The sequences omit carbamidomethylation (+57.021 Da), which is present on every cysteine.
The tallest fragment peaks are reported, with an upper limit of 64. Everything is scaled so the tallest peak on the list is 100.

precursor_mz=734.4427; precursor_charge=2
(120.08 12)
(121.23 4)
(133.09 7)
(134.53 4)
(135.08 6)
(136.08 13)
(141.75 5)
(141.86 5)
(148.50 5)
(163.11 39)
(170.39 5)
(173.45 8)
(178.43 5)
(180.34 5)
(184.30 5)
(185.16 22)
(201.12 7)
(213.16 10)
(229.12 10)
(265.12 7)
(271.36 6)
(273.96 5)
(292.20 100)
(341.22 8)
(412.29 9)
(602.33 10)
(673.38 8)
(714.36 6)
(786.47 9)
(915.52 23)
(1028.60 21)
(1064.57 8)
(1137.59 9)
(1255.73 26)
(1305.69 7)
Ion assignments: y6 = 673.38 | y7 +L = 786.47 | y8 +E = 915.52 | y9 +I = 1028.60 | y12 +GGL = 1255.73 | b2 +IV = 213.16 | y2-NH3 = 201.12 | a2 = 185.16 | internal GGLI = 341.22
Top hit: IVGGLIELVDQLAK
Assignment confidence: 90%
Also possible: n/a
Mods: none | Molecular formula: C67H118N16O20 | Explained intensity: 30% | Bond coverage: 5 of 13 | From protein: Intraflagellar transport protein 20 homolog (IFT20, Q8IY31) | Position in protein: 50-63 | Residues whose order the peaks leave open: I1-V2, G3-L5, V9-K14

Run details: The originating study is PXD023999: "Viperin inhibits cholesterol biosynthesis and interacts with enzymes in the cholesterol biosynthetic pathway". The sample was sourced from Homo sapiens. Sample details: strain: HEK293T; material: cells; genotype: 3x-FLAG empty vector; treatment: anti-FLAG pull-down; extract: anti-FLAG immunoprecipitation. Enzymatic digestion was performed using trypsin. Note that the data were acquired on Orbitrap Fusion with HCD fragmentation.